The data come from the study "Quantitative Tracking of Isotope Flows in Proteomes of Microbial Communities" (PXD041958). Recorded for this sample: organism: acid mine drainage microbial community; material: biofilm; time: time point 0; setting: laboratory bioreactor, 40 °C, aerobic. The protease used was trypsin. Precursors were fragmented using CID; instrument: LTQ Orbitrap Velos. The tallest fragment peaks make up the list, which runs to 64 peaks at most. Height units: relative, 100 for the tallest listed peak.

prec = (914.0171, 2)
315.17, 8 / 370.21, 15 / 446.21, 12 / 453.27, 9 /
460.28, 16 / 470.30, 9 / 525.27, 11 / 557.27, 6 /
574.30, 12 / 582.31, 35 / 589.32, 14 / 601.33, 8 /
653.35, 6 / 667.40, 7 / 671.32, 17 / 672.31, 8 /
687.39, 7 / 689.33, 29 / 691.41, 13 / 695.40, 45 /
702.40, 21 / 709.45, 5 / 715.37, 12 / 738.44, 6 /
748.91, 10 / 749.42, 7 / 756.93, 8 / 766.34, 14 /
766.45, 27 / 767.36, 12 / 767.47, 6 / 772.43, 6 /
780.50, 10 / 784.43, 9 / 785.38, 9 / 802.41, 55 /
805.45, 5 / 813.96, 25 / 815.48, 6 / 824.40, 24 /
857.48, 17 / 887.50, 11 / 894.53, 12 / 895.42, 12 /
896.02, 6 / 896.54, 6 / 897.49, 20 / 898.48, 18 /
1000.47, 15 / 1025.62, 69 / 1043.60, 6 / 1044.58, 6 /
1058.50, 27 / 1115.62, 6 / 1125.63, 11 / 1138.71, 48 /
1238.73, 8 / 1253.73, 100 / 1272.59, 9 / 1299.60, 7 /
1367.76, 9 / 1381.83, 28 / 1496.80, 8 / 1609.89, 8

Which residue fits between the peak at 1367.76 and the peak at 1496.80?
For a gap of 129.04, the match is glutamine (Q) with deamidation, with residue mass 129.04.

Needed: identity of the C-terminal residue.
K, that is, lysine.

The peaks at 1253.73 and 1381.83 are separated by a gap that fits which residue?
Between the peaks lies a gap of 128.10, matching lysine (K), for which the residue mass is 128.09.

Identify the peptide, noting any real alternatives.
ISNMKDLLPILEQ(deam)IAK
P(correct): 99%

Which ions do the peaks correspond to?
ion	m/z
b3	315.17
b4	446.21
int PILE	453.27
y4	460.28
int KDLL	470.30
b5-NH3	557.27
b5	574.30
int PILEQ(deam)	582.31
y5	589.32
b6-H2O	671.32
b6-NH3	672.31
b6	689.33
y12^2+	691.41
int PILEQ(deam)I	695.40
y6	702.40
b13^2+	748.91
y13^2+	756.93
b7-NH3	785.38
b7	802.41
b14^2+	805.45
y14^2+	813.96
y15^2+	857.48
y8-H2O	894.53
b8-H2O	897.49
b8-NH3	898.48
y9	1025.62
b10	1125.63
y10	1138.71
b11	1238.73
y11	1253.73
b12	1367.76
y12	1381.83
b13	1496.80
b14	1609.89

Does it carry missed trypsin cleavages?
1 in total, after K5.

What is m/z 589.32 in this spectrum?
Identity of m/z 589.32: y5 - the last 5 residues (EQIAK), charge 1+.